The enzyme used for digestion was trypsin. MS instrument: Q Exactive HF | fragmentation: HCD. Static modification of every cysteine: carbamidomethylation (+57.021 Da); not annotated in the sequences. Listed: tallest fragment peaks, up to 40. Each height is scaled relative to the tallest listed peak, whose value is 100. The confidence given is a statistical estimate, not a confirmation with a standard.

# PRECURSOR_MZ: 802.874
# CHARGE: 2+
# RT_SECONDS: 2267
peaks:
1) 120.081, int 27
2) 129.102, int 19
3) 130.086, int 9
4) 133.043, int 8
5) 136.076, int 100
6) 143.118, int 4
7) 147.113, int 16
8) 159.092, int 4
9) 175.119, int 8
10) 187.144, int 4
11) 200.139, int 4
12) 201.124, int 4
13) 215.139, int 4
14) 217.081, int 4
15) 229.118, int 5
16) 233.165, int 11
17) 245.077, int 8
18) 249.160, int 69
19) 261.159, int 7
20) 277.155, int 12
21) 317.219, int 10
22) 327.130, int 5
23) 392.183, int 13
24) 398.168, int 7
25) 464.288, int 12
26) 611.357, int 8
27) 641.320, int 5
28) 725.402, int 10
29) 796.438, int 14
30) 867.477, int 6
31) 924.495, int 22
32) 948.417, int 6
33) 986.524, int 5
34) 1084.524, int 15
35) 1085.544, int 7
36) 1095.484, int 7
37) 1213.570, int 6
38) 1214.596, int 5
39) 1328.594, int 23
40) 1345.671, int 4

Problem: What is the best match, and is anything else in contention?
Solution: YIDECGAANFFGIK
Confidence: confident, 99%

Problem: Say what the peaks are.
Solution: {"120.081": "imm(F)", "129.102": "y1-H2O", "130.086": "y1-NH3", "133.043": "imm(C(cam))", "136.076": "imm(Y)", "147.113": "y1", "201.124": "internal-ID-CO", "217.081": "internal-DE-CO", "229.118": "internal-ID", "245.077": "internal-DE", "249.160": "a2", "277.155": "b2", "317.219": "y3", "392.183": "b3", "464.288": "y4", "611.357": "y5", "725.402": "y6", "796.438": "y7", "867.477": "y8", "924.495": "y9", "1084.524": "y10", "1213.570": "y11", "1328.594": "y12"}